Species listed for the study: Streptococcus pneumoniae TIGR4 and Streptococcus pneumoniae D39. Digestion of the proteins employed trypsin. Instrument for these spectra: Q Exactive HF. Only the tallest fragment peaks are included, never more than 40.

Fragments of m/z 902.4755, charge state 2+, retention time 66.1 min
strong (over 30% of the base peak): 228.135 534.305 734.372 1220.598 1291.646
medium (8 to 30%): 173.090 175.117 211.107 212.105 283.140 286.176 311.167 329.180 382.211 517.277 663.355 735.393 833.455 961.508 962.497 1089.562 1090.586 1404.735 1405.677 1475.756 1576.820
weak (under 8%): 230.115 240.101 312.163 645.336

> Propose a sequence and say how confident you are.
VQTAIAMQQVAEPYVR, 0.99

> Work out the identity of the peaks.
173.090: internal-TA, 175.117: y1, 211.107: b2-NH3, 212.105: internal-QT-H2O, 228.135: b2, 230.115: internal-QT, 286.176: internal-TAI, 311.167: b3-H2O, 329.180: b3, 382.211: b4-H2O, 517.277: y4-NH3, 534.305: y4, 645.336: y5-H2O, 663.355: y5, 734.372: y6, 833.455: y7, 961.508: y8, 1089.562: y9, 1220.598: y10, 1291.646: y11, 1404.735: y12, 1475.756: y13, 1576.820: y14

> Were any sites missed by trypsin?
Missed sites: 0.

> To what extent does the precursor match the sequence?
Calc. m/z 902.4747, error +0.9 ppm.

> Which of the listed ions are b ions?
b2 and b3.

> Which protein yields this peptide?
Uridylate kinase (pyrH, Q04KY1, Streptococcus pneumoniae), residues 101 to 116.